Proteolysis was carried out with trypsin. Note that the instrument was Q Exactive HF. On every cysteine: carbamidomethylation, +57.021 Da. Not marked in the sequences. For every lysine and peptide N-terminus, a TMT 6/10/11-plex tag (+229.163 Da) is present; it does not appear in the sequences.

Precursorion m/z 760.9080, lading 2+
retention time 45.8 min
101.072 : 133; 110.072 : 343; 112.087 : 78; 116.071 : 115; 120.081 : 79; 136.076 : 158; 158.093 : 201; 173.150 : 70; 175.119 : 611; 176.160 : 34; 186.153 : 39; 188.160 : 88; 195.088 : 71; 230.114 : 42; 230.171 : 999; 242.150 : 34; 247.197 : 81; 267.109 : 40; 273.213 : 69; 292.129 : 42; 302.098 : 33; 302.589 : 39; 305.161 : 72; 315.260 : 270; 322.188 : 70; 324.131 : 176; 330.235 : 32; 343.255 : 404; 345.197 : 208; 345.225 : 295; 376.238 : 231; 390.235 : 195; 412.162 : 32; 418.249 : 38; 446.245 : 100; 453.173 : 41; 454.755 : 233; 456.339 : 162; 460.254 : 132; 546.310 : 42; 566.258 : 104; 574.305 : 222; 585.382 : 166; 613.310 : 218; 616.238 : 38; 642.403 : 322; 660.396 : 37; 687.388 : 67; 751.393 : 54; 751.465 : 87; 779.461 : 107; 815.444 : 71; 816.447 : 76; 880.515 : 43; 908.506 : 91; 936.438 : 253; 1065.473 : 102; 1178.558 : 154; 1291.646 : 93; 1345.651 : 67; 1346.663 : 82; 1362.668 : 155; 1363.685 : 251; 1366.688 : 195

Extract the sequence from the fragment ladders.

Converting the precursor at m/z 760.9080 (2+) to neutral mass gives 1519.801 Da.

y ladder (C-terminus first), start = water + proton (19.018):
y1 175.119: +156.101 = R
y2 322.188: +147.069 = F
y4 613.310: +291.122 = a gap that fits Q + Y (order open)
y? 936.438: +323.128 = a gap that fits H + W (order open)
y? 1065.473: +129.035 = E
y? 1178.558: +113.085 = L/I
From the final y ion to the whole peptide (MH+): 342.25 = L/I with the terminal +229.16

From a start of one proton (1.007), the b ions read from the N-terminal end:
b1 343.255: +342.248 = L/I with the terminal +229.16
b2 456.339: +113.084 = L/I
b3 585.382: +129.043 = E
b4 642.403: +57.021 = G
b5 779.461: +137.058 = H
b6 908.506: +129.045 = E

That gives LLEGHE<291.122>FR; these steps do not settle the rest. Each L may be isoleucine.

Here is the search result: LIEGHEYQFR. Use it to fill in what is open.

YQ weighs 291.122, for the gap of 291.122.
Peptide mass: 1519.799 Da (calculated).

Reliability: firm, 99%
What each peak is: 101.072: Q immonium, 110.072: H immonium, 112.087: R-17 immonium, 120.081: F immonium, 136.076: Y immonium, 158.093: y1-17, 175.119: y1, 195.088: GH internal, 230.171: cleaved tag, 267.109: HE internal, 292.129: YQ internal, 305.161: y2-17, 315.260: a1, 322.188: y2, 324.131: EGH internal, 343.255: b1, 390.235: b5^2+, 453.173: EGHE internal, 454.755: b6^2+, 456.339: b2, 585.382: b3, 613.310: y4, 642.403: b4, 751.465: a5, 779.461: b5, 880.515: a6, 908.506: b6, 936.438: y7, 1065.473: y8, 1178.558: y9